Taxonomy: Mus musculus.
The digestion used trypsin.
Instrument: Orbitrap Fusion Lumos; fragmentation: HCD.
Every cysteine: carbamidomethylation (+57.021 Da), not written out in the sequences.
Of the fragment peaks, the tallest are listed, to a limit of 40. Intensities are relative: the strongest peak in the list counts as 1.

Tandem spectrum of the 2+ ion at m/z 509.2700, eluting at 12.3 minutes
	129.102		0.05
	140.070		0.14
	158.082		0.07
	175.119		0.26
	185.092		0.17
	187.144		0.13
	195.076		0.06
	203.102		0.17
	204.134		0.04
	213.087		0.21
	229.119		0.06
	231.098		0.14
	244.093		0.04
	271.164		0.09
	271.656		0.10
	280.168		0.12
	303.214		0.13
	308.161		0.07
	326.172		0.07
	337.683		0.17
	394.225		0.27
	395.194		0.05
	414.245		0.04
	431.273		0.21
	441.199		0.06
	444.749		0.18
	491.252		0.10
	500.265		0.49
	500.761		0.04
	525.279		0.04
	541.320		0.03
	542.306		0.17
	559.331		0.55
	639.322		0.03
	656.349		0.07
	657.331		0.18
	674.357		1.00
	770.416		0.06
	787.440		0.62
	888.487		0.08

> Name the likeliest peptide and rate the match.
ETLDQQKR, very high

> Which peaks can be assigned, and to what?
y1 at 175.119; a2 at 203.102; b2-H2O at 213.087; int(LD) at 229.119; b2 at 231.098; int(DQ) at 244.093; y4-NH3^2 at 271.656; y4^2 at 280.168; y2 at 303.214; b3-H2O at 326.172; y5^2 at 337.683; y6^2 at 394.225; y3-NH3 at 414.245; y3 at 431.273; b4-H2O at 441.199; y7^2 at 444.749; precursor-H2O^2 at 500.265; precursor-NH3^2 at 500.761; y4-H2O at 541.320; y4-NH3 at 542.306; y4 at 559.331; y5-H2O at 656.349; y5-NH3 at 657.331; y5 at 674.357; y6-NH3 at 770.416; y6 at 787.440; y7 at 888.487

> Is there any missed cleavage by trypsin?
1, located after K7.